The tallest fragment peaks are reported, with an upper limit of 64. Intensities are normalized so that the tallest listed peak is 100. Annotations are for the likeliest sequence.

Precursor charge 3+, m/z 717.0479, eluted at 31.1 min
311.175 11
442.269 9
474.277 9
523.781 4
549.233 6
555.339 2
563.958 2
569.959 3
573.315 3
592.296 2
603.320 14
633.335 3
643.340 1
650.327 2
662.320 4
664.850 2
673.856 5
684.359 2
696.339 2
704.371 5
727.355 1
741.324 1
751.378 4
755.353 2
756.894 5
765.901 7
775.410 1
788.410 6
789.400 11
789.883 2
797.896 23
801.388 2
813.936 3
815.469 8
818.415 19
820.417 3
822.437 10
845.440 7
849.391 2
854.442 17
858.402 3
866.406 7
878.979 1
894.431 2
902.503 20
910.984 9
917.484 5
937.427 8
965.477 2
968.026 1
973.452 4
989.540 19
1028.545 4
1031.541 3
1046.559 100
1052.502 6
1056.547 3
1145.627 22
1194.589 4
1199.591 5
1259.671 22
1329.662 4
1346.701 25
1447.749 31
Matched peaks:
  311.175 b3-H2O
  442.269 b4
  474.277 y4
  523.781 y10^2
  573.315 y11^2
  603.320 y5
  664.850 y13-H2O^2
  673.856 y13^2
  765.901 y15-CH4SO^2
  797.896 y15^2
  815.469 y7
  822.437 y16-CH4SO^2
  845.440 y16-H2O^2
  854.442 y16^2
  878.979 y17-CH4SO^2
  902.503 y8
  910.984 y17^2
  989.540 y9
  1028.545 y10-H2O
  1046.559 y10
  1145.627 y11
  1259.671 y12
  1329.662 y13-NH3
  1346.701 y13
  1447.749 y14
Proposed peptides:
1) NTLLIM[+15.9949]TSNVGSSVIEK[+57.0215]GGR - 0.70
2) another sequence or form - 0.30

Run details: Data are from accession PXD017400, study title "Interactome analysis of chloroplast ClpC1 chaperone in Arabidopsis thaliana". The origin of the sample is Arabidopsis thaliana. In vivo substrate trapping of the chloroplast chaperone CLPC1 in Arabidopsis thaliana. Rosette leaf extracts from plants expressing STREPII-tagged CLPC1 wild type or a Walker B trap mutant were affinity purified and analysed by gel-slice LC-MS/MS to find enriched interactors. Proteins were digested with trypsin. Instrument of acquisition: Q Exactive.